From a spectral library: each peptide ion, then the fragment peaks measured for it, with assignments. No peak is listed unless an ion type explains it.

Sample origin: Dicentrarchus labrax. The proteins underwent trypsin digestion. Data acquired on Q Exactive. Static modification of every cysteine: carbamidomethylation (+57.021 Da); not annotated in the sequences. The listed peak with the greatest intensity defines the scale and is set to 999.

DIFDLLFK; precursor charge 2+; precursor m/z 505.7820
84.0812 21 immonium K-NH3
86.0968 254 immonium L/I
88.0397 24 a1
120.0808 140 immonium F
129.1021 54 y1-H2O
130.0860 25 y1-NH3
147.1125 53 y1
201.1229 999 a2
227.1750 18 int LL
229.1178 94 b2
235.1074 14 int FD-CO
263.1026 54 int FD
294.1805 160 y2
342.2015 45 int DLL
348.1908 14 a3
376.1857 144 b3
407.2651 42 y3
489.2712 32 int IFDL
520.3473 50 y4
635.3755 43 y5
782.4424 98 y6
Estimated confidence: 0.99

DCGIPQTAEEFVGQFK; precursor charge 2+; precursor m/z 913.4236
129.1024 131 y1-H2O
130.0865 178 y1-NH3
133.0428 135 immonium C(cam)
147.1128 192 y1
211.1442 207 int IP
226.1185 271 int PQ
276.0646 524 b2
294.1803 175 y2
333.0858 999 b3
479.2618 223 y4
578.3267 180 y5
682.3372 125 y12-NH3++
725.4028 172 y6
854.4344 157 y7
983.4771 123 y8
1054.5177 233 y9
1155.5687 193 y10
1380.6776 819 y12
Estimated confidence: 0.99